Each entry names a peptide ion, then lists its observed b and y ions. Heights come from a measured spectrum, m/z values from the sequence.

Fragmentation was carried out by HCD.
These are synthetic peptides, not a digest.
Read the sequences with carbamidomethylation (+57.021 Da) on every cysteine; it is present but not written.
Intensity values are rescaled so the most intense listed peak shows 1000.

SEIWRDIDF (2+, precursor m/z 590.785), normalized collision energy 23
166.086 520 <y1>
217.082 930 <b2>
281.113 700 <y2>
330.166 290 <b3>
394.197 40 <y3>
450.732 30 <b7^2+>
482.748 450 <y7^2+>
508.246 350 <b8^2+>
509.224 20 <y4>
516.245 60 <b4>
547.269 20 <y8^2+>
665.325 260 <y5>
672.346 100 <b5>
787.373 120 <b6>
851.405 1000 <y6>
900.457 860 <b7>
964.489 810 <y7>
1015.484 750 <b8>

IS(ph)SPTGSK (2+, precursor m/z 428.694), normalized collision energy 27
147.113 100 <y1>
234.145 100 <y2>
245.137 330 <y5^2+>
281.090 280 <b2>
288.653 30 <y6^2+>
291.166 260 <y3>
392.214 110 <y4>
489.267 890 <y5>
576.299 1000 <y6>
743.297 890 <y7>

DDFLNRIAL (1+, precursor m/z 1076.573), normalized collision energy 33
231.061 10 <b2>
378.130 190 <b3>
472.324 40 <y4>
491.214 80 <b4>
586.367 40 <y5>
605.257 20 <b5>
699.451 30 <y6>
761.358 180 <b6>
846.520 1000 <y7>
874.442 40 <b7>
945.479 60 <b8>
961.547 460 <y8>